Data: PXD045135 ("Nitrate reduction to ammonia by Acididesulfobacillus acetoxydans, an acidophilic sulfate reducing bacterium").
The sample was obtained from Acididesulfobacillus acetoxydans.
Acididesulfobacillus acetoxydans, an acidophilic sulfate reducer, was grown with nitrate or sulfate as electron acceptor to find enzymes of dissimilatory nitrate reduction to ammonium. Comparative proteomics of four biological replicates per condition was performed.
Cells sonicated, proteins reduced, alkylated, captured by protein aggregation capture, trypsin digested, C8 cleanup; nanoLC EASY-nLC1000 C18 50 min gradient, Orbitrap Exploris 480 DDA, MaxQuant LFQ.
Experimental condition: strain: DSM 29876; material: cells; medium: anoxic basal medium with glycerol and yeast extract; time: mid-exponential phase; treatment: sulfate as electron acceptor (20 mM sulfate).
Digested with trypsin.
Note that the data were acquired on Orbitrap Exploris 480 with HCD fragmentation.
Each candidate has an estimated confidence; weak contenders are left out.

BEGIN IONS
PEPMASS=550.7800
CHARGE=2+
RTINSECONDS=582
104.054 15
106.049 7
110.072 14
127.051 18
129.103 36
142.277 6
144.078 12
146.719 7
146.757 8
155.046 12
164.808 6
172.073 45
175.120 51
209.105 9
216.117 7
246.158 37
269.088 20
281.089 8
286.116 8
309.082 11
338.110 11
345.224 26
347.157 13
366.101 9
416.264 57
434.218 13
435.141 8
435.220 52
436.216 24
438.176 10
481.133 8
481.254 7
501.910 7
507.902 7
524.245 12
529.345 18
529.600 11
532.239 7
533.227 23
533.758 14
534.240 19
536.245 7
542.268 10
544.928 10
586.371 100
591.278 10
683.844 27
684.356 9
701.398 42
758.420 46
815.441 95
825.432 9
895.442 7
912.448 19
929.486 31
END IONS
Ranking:
* GNNGGDGLAVAR: 0.99
PTMs: none
Theoretical neutral mass: 1099.5370 Da
Precursor error: +7.6 ppm
Intensity explained: 55%
Bond coverage: 10 of 11
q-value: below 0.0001
Protein match: Bifunctional NAD(P)H-hydrate repair enzyme (nnrE, A0A8S0Y2D9)
Location: 63-74
Precursor neutral mass: 1099.545 Da
What each peak is: y1 = 175.120; y2 = 246.158; y3 = 345.224; y4 = 416.264; y5 = 529.345; y6 = 586.371; y7 = 701.398; y8 = 758.420; y9 = 815.441; y10 = 929.486; b2 = 172.073; b3 = 286.116; b2-NH3 = 155.046; b3-NH3 = 269.088; a2 = 144.078; p-NH3 2+ = 542.268